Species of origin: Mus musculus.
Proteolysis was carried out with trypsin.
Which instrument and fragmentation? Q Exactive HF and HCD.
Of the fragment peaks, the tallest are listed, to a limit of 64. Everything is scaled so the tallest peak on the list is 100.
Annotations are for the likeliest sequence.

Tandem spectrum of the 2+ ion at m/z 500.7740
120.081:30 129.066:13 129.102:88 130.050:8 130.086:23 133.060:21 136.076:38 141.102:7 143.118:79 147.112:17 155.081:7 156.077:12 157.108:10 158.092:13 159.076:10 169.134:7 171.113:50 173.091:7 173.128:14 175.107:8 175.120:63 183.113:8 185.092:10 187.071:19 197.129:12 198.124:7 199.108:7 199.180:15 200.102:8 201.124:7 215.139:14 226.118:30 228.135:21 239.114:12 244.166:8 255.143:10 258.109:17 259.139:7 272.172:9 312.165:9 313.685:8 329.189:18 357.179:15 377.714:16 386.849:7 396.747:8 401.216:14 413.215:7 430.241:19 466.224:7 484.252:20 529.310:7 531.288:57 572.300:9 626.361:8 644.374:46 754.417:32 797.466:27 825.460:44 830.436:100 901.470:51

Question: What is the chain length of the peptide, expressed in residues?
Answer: 10 amino acid residues.

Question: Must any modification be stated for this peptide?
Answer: Nope.

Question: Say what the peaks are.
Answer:
ion	m/z
internal AG	129.066
a2	143.118
internal GP	155.081
y1-H2O	157.108
y1-NH3	158.092
internal TG	159.076
b2	171.113
y1	175.120
internal GE	187.071
internal IT-H2O	197.129
internal IT	215.139
b3	228.135
y2-NH3	255.143
internal AGE	258.109
y2	272.172
y3-NH3	312.165
y6-H2O²⁺	313.685
y3	329.189
b4	357.179
y4-NH3	413.215
y4	430.241
y5	531.288
y6-H2O	626.361
y6	644.374
y8	830.436
y9	901.470

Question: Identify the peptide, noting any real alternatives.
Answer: VAGEITTGPR
Assignment confidence: confident
Could also be: -